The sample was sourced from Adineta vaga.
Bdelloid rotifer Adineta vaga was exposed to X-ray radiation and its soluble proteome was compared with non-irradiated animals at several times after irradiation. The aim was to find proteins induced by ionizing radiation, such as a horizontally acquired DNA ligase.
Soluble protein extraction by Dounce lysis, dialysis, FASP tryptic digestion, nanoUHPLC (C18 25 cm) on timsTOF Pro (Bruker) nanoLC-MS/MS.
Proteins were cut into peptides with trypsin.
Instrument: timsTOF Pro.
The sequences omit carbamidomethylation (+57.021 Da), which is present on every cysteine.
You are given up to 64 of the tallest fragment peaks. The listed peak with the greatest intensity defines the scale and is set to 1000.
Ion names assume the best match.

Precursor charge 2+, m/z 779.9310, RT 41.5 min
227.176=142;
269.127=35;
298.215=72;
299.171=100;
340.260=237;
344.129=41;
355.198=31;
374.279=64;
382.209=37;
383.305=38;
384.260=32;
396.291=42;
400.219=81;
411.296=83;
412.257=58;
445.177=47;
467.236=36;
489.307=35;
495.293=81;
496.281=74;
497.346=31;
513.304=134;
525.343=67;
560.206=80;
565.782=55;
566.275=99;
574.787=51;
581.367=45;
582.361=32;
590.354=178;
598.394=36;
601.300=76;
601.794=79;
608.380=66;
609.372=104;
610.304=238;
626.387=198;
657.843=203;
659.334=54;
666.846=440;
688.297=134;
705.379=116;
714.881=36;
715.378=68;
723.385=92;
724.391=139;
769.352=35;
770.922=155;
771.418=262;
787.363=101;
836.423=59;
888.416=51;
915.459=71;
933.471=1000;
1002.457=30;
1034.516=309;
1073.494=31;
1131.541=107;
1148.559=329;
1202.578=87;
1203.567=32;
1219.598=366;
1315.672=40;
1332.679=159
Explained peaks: 374.279 is y3 +KVK, 489.307 is y4 +D, 590.354 is y5 +T, 705.379 is y6 +D, 836.423 is y7 +M, 933.471 is y8 +P, 467.236 is y8^2+, 1034.516 is y9 +T, 1148.559 is y10 +N, 574.787 is y10^2+, 1219.598 is y11 +A, 610.304 is y11^2+, 1332.679 is y12 +I, 666.846 is y12^2+, 723.385 is y13^2+ +L, 227.176 is b2 +IL, 340.260 is b3 +I, 411.296 is b4 +A, 525.343 is b5 +N, 626.387 is b6 +T, 915.459 is y8-H2O, 1131.541 is y10-NH3, 565.782 is y10-H2O^2+, 566.275 is y10-NH3^2+, 1202.578 is y11-NH3, 601.300 is y11-H2O^2+, 601.794 is y11-NH3^2+, 1315.672 is y12-NH3, 657.843 is y12-H2O^2+, 714.881 is y13-NH3^2+, 608.380 is b6-H2O, 609.372 is b6-NH3, 383.305 is a4, 497.346 is a5, 598.394 is a6, 770.922 is parent-H2O^2+, 771.418 is parent-NH3^2+, 298.215 is internal-LIA, 299.171 is internal-IAN, 344.129 is internal-PMD, 400.219 is internal-IANT, 412.257 is internal-LIAN, 445.177 is internal-TPMD, 560.206 is internal-PMDTD, 688.297 is internal-PMDTDK
Proposed peptides: {"ILIANTPMDTDKVK": "99%"}
Modifications: none; Calculated mass: 1557.8436 Da; Cleavages seen: 11 of 13; Neutral mass: 1557.847 Da; Order taken from the database: K12-K14